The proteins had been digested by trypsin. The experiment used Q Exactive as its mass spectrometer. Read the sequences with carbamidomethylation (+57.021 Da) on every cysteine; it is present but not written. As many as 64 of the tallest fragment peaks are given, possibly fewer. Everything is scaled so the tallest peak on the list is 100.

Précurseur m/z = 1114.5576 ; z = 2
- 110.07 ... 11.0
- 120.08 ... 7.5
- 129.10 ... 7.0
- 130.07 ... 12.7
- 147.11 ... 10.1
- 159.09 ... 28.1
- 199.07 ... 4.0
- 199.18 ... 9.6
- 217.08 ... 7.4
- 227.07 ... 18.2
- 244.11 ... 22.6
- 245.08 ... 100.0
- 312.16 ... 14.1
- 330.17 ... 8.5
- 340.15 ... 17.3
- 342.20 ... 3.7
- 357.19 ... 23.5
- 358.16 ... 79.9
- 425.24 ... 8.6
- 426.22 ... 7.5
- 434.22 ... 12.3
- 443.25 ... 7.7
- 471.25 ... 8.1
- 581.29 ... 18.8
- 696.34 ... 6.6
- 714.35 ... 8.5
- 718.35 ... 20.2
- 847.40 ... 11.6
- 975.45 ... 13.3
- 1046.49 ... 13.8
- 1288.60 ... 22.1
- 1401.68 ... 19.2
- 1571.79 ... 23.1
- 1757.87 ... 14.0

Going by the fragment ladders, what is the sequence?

For precursor m/z 1114.5576 and charge 2+: neutral mass 2227.101 Da.

Stepping through the y ions from the C-terminus, beginning from water plus a proton (19.018):
y1 147.11: +128.09 = K
y? 434.22: +287.11 = a gap that could be T + W
y? 581.29: +147.07 = F
y? 718.35: +137.06 = H
y? 847.40: +129.05 = E
y? 975.45: +128.05 = Q
y? 1046.49: +71.04 = A
y? 1288.60: +242.11 = a gap that could be E + L/I, or N + Q
y? 1401.68: +113.08 = L/I
y? 1571.79: +170.11 = a gap that could be A + V, or G + L/I
y? 1757.87: +186.08 = W
From the final y ion to the whole peptide (MH+): 470.24 = unidentified residues

b series read N-terminus first; origin at a proton (1.007):
b2 245.08: +244.07 = a gap that could be D + E, or M(+15.99) + P
b3 358.16: +113.08 = L/I
b4 471.25: +113.09 = L/I
b6 714.35: +243.10 = a gap that could be D + Q, or E + N, or G + W

b 714.35 plus y 1571.79 differs from the neutral mass plus two protons by 57.02 = G
b 714.35 plus y 1401.68 differs from the neutral mass plus two protons by 113.09 = L/I

So far the sequence reads {244.07}LLWGLL{242.11}AQEHF{287.11}K, with masses in place of the unread parts. Read L as L or I.

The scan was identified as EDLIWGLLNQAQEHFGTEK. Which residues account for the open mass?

The gap of 244.07 is ED, calculated 244.070.
The gap of 242.11 is NQ, calculated 242.102.
The gap of 287.11 is GTE, calculated 287.112.
Total: 2227.091 Da calculated, 2227.101 Da from the precursor.

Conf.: confident, 99%
Identified fragments: 147.11 [y1]; 434.22 [y4]; 581.29 [y5]; 718.35 [y6]; 847.40 [y7]; 975.45 [y8]; 1046.49 [y9]; 1288.60 [y11]; 1401.68 [y12]; 1571.79 [y14]; 1757.87 [y15]; 245.08 [b2]; 358.16 [b3]; 471.25 [b4]; 714.35 [b6]; 129.10 [y1-H2O]; 227.07 [b2-H2O]; 340.15 [b3-H2O]; 696.34 [b6-H2O]; 217.08 [a2]; 330.17 [a3]; 443.25 [a4]; 244.11 [internal WG]; 342.20 [internal DLI]; 357.19 [internal IWG]; 110.07 [H immonium]; 120.08 [F immonium]; 159.09 [W immonium]